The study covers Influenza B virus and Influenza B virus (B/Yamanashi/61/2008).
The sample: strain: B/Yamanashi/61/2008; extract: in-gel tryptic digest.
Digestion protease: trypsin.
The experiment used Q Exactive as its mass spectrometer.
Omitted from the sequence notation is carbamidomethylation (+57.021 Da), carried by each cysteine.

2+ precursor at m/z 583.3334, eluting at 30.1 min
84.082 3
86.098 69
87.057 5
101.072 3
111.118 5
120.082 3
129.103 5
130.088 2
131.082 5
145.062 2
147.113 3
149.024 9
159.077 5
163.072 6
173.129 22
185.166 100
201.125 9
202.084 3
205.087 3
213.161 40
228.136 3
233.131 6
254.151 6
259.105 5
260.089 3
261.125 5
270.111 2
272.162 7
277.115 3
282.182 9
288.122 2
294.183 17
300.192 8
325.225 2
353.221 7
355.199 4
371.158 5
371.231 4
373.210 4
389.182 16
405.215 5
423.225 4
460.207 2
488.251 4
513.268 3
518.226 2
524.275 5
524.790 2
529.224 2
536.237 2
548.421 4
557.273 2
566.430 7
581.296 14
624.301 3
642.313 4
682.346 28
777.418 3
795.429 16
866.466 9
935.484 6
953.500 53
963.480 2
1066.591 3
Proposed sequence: VLSALTGTEFK (confidence 99%)
Modified residues: none; Molecular formula: C53H88N12O17; Share of listed intensity explained: 79%; Backbone bonds with an ion: 10 of 10; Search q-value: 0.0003; From protein: Nucleoprotein (NP, A0A6G9JWQ2); Neutral mass: 1164.652 Da
Identified fragments:
84.082 3 Imm-K-17
86.098 69 Imm-L/I
87.057 5 ?
101.072 3 ?
111.118 5 ?
120.082 3 Imm-F
129.103 5 y1-18
130.088 2 y1-17
131.082 5 int SA-28
145.062 2 ?
147.113 3 y1
149.024 9 ?
159.077 5 int SA
163.072 6 ?
173.129 22 int LS-28
185.166 100 a2
201.125 9 int LS
202.084 3 ?
205.087 3 ?
213.161 40 b2
228.136 3 ?
233.131 6 ?
254.151 6 int LSA-18
259.105 5 ?
260.089 3 ?
261.125 5 ?
270.111 2 int GTE-18
272.162 7 int LSA
277.115 3 ?
282.182 9 b3-18
288.122 2 int GTE
294.183 17 y2
300.192 8 b3
325.225 2 ?
353.221 7 b4-18
355.199 4 ?
371.158 5 ?
371.231 4 b4
373.210 4 int SALT
389.182 16 ?
405.215 5 y3-18
423.225 4 y3
460.207 2 ?
488.251 4 ?
513.268 3 ?
518.226 2 ?
524.275 5 y4
524.790 2 y10-18^2
529.224 2 ?
536.237 2 ?
548.421 4 ?
557.273 2 ?
566.430 7 ?
581.296 14 y5
624.301 3 ?
642.313 4 ?
682.346 28 y6
777.418 3 y7-18
795.429 16 y7
866.466 9 y8
935.484 6 y9-18
953.500 53 y9
963.480 2 ?
1066.591 3 y10